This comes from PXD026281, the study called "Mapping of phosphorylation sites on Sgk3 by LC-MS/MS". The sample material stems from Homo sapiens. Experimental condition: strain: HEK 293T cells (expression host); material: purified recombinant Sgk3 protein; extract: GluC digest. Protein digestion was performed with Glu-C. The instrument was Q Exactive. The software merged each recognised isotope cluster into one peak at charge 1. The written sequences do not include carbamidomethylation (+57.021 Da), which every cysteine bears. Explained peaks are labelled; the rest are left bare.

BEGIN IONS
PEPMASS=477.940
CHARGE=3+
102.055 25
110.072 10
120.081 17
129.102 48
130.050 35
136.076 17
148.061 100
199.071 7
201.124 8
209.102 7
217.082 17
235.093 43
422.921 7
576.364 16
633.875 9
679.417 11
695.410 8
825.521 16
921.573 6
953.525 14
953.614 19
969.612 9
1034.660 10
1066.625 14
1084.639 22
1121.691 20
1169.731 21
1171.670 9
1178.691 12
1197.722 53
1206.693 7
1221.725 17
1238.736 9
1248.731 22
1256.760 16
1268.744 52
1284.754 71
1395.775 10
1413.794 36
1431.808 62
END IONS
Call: unidentified